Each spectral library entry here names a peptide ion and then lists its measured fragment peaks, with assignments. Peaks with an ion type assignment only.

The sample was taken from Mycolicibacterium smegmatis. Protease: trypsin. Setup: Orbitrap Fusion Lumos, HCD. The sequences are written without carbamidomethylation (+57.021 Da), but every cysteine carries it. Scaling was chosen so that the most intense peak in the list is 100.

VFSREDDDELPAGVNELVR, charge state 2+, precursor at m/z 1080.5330
175.118 (22) [y1]  219.148 (8) [a2]  247.144 (5) [b2]  274.185 (3) [y2]  387.270 (19) [y3]  490.275 (8) [b4]  516.313 (4) [y4]  568.271 (9) [int PAGVNE]
613.328 (5) [y5-NH3]  619.318 (5) [b5]  630.353 (6) [y5]  729.421 (5) [y6]  734.344 (47) [b6]  786.445 (8) [y7]  849.371 (97) [b7]  857.479 (4) [y8]
937.509 (7) [y9-NH3]  947.368 (6) [b8-NH3]  954.533 (73) [y9]  964.397 (100) [b8]  1067.618 (34) [y10]  1071.523 (47) [precursor-H2O++]  1178.522 (9) [a10]  1178.655 (7) [y11-H2O]
1196.659 (84) [y11]  1206.523 (34) [b10]  1293.679 (4) [y12-H2O]  1294.669 (7) [y12-NH3]  1311.685 (70) [y12]  1374.625 (6) [b12]  1426.710 (38) [y13]  1431.630 (4) [b13]
1530.692 (6) [b14]  1541.735 (8) [y14]  1670.784 (12) [y15]  1773.781 (7) [b16]  1985.934 (13) [b18]
Chance of being right: 99%

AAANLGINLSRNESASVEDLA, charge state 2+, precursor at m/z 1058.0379
159.112 (45) [int SV-CO]  186.086 (31) [int AN]  187.107 (54) [int SV]  201.122 (56) [int LS]  203.138 (45) [y2]  214.117 (34) [b3]  229.117 (51) [int VE]  245.075 (67) [int ED]
257.123 (38) [int AAN]  328.160 (80) [b4]  344.143 (82) [int VED]  370.207 (44) [int AANL]  413.249 (51) [a5]  424.217 (76) [b5-NH3]  431.175 (87) [int SVED]  441.244 (88) [b5]
481.238 (91) [b6-NH3]  594.322 (94) [b7-NH3]  611.347 (32) [b7]  662.847 (43) [b13++]  697.359 (21) [b14-H2O++]  697.856 (35) [b14-NH3++]  706.363 (36) [b14++]  776.394 (91) [b16-H2O++]
785.398 (45) [b16++]  821.447 (26) [b9-NH3]  838.474 (33) [b9]  948.458 (27) [b19-NH3++]  956.964 (26) [b19++]  1081.606 (61) [b11]  1190.561 (24) [y11]  1195.648 (34) [b12]
1277.591 (44) [y12]  1324.687 (98) [b13]  1411.719 (58) [b14]  1454.753 (34) [a15]  1482.755 (100) [b15]  1504.715 (45) [y14]  1569.786 (31) [b16]  1570.784 (40) [b16 M+1]
1617.789 (21) [y15]  1640.859 (27) [a17]  1668.853 (28) [b17]  1674.817 (39) [y16]
Chance of being right: 99%

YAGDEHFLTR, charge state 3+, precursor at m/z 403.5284
110.071 (25) [imm(H)]  120.080 (43) [imm(F)]  136.075 (100) [imm(Y)]  175.118 (36) [y1]  207.113 (25) [a2]  276.165 (15) [y2]  337.192 (32) [y5++]  389.249 (17) [y3]
487.733 (16) [y8++]  523.254 (16) [y9++]  536.318 (43) [y4]  673.371 (16) [y5]
Chance of being right: 99%